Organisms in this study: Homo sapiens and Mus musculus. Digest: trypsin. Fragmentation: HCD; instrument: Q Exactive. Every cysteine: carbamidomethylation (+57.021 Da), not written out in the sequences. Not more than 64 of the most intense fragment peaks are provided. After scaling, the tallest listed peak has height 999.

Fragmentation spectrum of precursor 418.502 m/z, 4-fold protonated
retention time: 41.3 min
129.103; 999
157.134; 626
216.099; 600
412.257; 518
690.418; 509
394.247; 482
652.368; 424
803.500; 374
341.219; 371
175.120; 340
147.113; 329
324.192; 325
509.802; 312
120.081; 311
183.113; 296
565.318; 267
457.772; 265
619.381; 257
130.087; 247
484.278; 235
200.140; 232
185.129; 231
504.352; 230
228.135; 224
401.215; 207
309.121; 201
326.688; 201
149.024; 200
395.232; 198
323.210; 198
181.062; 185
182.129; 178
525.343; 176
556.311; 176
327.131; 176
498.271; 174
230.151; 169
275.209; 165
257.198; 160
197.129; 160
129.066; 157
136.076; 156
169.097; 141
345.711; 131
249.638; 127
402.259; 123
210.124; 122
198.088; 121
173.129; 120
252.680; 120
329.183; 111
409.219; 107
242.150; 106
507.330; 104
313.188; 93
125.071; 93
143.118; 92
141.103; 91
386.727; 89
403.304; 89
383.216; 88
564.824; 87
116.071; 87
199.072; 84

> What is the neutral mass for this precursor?
Applying (m/z − 1.00728) × 4 yields 1669.979 Da.

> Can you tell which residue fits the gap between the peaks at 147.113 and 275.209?
That is a gap of 128.096, so it matches lysine (K) (residue mass 128.095).

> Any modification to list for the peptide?
Nope.

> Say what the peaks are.
147.113: y1 +K
275.209: y2 +K
403.304: y3 +K
504.352: y4 +T
252.680: y4++
619.381: y5 +D
690.418: y6 +A
345.711: y6++
803.500: y7 +L
402.259: y7++
509.802: y9++ +SQ
228.135: b2 +QV
341.219: b3 +L
412.257: b4 +A
525.343: b5 +L
129.103: y1-H2O
130.087: y1-NH3
257.198: y2-H2O
457.772: y8-NH3++
564.824: y10-H2O++
565.318: y10-NH3++
210.124: b2-H2O
323.210: b3-H2O
324.192: b3-NH3
394.247: b4-H2O
395.232: b4-NH3
507.330: b5-H2O
200.140: a2
157.134: LA-CO internal
185.129: LA internal
198.088: QS-H2O internal
216.099: QS internal
230.151: TK internal
242.150: LQ internal
313.188: ALQ internal
329.183: LQS internal

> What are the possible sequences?
  QVLALQSQLADTKKK, probability 0.99

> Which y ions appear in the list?
y1, y2, y3, y4, y5, y6, y7 and y9.

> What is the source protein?
Myosin-10 (MYH10, P35580, Homo sapiens), residues 1365 to 1379 (not unique: other genes encoding it, 1).

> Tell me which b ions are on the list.
b2, b3, b4 and b5.